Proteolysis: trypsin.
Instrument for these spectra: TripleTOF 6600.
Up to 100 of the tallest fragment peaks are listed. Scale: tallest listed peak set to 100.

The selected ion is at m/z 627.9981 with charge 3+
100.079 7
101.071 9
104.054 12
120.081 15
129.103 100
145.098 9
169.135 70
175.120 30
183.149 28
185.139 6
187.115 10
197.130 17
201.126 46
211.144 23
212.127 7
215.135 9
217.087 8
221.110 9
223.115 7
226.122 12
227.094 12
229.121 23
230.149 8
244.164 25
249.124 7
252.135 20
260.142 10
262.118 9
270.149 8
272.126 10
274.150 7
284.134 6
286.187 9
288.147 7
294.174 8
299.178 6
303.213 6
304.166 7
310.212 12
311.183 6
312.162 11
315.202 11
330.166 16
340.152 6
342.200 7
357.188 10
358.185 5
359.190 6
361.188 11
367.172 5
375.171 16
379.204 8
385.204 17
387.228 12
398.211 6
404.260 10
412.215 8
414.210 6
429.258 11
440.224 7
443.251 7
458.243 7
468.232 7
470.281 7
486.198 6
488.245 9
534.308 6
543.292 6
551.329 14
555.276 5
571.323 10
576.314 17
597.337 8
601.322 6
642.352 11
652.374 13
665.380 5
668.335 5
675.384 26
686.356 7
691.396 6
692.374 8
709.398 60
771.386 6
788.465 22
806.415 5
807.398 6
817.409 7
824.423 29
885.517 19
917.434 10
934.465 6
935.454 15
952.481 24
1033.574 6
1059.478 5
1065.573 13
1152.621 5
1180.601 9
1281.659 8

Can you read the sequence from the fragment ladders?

Precursor neutral mass is 1880.972 Da (m/z 627.9981, charge state 3+).

y ladder, starting at 19.018 for water plus a proton, read from the C-terminus:
y1 175.120: +156.102 = R
y2 303.213: +128.093 = K
y3 404.260: +101.047 = T
y4 551.329: +147.069 = F
y5 652.374: +101.045 = T
y6 709.398: +57.024 = G
y7 824.423: +115.025 = D
y8 952.481: +128.058 = Q
y9 1065.573: +113.092 = L/I
y10 1180.601: +115.028 = D
y11 1281.659: +101.058 = T
From the final y ion to the full peptide (MH+): 600.32 = residues left unassigned

The b-ion series, read from the N-terminus, with a start of 1.007 (one proton):
b2 260.142: +259.135 = possibly K + M (order not shown)
b3 375.171: +115.029 = D
b4 488.245: +113.074 = L/I
b ion 817.409: +329.164 = residues left unassigned

Given the precursor mass, the b ion at 488.245 and the y ion at 1281.659 break bonds that are 113.08 apart: L/I

Partial sequence: [259.135]DLLTDLQDGTFTKR. I and L are not distinguished.

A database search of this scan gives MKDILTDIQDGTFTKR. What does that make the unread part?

The gap of 259.135 is MK, calculated 259.135.
Its calculated mass is 1880.967 Da, and the precursor gives 1880.972.

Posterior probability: 99%
Ion assignments:
m/z 175.120: y1 +R
m/z 303.213: y2 +K
m/z 404.260: y3 +T
m/z 551.329: y4 +F
m/z 652.374: y5 +T
m/z 709.398: y6 +G
m/z 824.423: y7 +D
m/z 952.481: y8 +Q
m/z 1065.573: y9 +I
m/z 1180.601: y10 +D
m/z 1281.659: y11 +T
m/z 260.142: b2 +MK
m/z 375.171: b3 +D
m/z 488.245: b4 +I
m/z 817.409: b7 +LTD
m/z 286.187: y2-NH3
m/z 387.228: y3-NH3
m/z 534.308: y4-NH3
m/z 691.396: y6-H2O
m/z 692.374: y6-NH3
m/z 806.415: y7-H2O
m/z 807.398: y7-NH3
m/z 934.465: y8-H2O
m/z 935.454: y8-NH3
m/z 468.232: y8-NH3++
m/z 330.166: internal LTD
m/z 342.200: internal DIL
m/z 443.251: internal DILT
m/z 101.071: imm(Q)
m/z 104.054: imm(M)
m/z 120.081: imm(F)
Probably co-isolated: ATPVPLVFNAPK [z=2] - y2 244.164, y3 315.202, y5 576.314, y6 675.384, y7 788.465, y8 885.517